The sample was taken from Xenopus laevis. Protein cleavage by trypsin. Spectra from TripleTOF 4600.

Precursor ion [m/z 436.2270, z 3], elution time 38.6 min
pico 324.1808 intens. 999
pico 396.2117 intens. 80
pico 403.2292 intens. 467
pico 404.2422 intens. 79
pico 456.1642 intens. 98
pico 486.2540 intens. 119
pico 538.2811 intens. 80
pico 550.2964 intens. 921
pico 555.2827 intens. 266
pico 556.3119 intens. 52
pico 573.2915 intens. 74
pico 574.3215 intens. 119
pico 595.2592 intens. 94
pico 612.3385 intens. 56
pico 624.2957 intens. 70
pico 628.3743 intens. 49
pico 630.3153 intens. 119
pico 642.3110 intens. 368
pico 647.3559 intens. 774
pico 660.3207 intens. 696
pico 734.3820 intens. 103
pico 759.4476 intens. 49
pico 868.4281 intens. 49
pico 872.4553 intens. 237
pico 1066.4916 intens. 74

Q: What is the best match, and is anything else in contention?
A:
  KEVESSPFVER 99%

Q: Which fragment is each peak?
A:
m/z 324.1808: y5^2
m/z 403.2292: y3
m/z 486.2540: b4
m/z 550.2964: y4
m/z 555.2827: b5-H2O
m/z 573.2915: b5
m/z 630.3153: y5-NH3
m/z 642.3110: b6-H2O
m/z 647.3559: y5
m/z 660.3207: b6
m/z 734.3820: y6

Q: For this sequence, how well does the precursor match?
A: The theoretical value, m/z 436.2261, yields a relative error of +2.1 ppm.

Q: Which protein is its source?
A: Endoplasmin (XELAEV_18017384mg, A0A974DD77), residues 546 to 556 (shared; other genes: 1).